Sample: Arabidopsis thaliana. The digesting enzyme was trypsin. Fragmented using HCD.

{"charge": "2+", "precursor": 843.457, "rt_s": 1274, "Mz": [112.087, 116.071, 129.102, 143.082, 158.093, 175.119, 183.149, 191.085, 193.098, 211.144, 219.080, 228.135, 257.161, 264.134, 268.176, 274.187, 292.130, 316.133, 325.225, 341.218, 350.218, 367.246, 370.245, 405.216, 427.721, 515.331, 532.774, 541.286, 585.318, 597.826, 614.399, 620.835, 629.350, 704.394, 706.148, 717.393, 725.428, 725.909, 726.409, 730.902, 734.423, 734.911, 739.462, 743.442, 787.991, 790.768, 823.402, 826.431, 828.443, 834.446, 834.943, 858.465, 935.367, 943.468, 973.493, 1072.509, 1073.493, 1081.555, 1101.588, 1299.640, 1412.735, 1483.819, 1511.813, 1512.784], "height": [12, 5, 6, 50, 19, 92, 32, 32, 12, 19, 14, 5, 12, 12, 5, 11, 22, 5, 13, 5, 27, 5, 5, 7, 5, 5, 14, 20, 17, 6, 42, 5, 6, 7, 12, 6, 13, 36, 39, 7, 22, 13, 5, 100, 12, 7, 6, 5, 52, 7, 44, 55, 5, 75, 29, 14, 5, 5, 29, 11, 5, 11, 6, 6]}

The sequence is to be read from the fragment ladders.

For the precursor at m/z 843.457 in charge state 2+, the neutral mass is 1684.899 Da.

y ladder, starting at 19.018 for water plus a proton, read from the C-terminus:
y1 175.119: +156.101 = R
y2 274.187: +99.068 = V
y4 515.331: +241.144 = perhaps L/I + Q (order unknown)
y5 614.399: +99.068 = V
y6 743.442: +129.043 = E
y7 858.465: +115.023 = D
y8 973.493: +115.028 = D
y9 1101.588: +128.095 = K
The gap from the last y ion to the whole peptide (MH+) is 584.32, which corresponds to an unassigned stretch

Series: b; read from: N-terminus; start: a proton (1.007):
b2 219.080: +218.073 = perhaps A + M(+15.99), or M + S (order unknown)
b3 316.133: +97.053 = P
b5 585.318: +269.185 = perhaps L/I + R (order unknown)
b7 828.443: +243.125 = perhaps D + K, or R + S (order unknown)
b8 943.468: +115.025 = D
b9 1072.509: +129.041 = E
b11 1299.640: +227.131 = perhaps A + R, or L/I + N, or Q + V (order unknown)
b12 1412.735: +113.095 = L/I
From the end of the b ladder to the whole peptide (MH+, less water): 255.16 = perhaps R + V (order unknown)

Given the precursor mass, the b ion at 1299.640 and the y ion at 515.331 break bonds that are 128.06 apart: Q

That gives (218.073 Da)P(269.185 Da)KDDEVQLVR; these steps do not settle the rest. Read L as L or I.

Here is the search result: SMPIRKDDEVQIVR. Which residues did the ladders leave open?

218.073 Da is SM, whose residues add up to 218.073.
269.185 Da is IR, whose residues add up to 269.185.
Total: 1684.893 Da calculated, 1684.899 Da from the precursor.

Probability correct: 99%
Peaks accounted for: 743.442 = y6; 175.119 = y1; 943.468 = b8; 858.465 = y7; 828.443 = b7; 834.943 = p-NH3²⁺; 614.399 = y5; 726.409 = y6-NH3; 725.909 = y12-NH3²⁺; 191.085 = a2; 183.149 = int(PI-CO); 973.493 = y8; 1101.588 = y9; 734.423 = y12²⁺; 158.093 = y1-NH3; 211.144 = int(PI); 585.318 = b5; 219.080 = b2; 1072.509 = b9; 725.428 = y6-H2O; 257.161 = y2-NH3; 112.087 = imm. R-NH3; 274.187 = y2; 1299.640 = b11; 834.446 = p-H2O²⁺; 629.350 = y10²⁺; 1412.735 = b12; 341.218 = int(VQI); 515.331 = y4; 228.135 = int(VQ); 620.835 = y10-NH3²⁺; 367.246 = int(PIR); 316.133 = b3; 370.245 = y3-NH3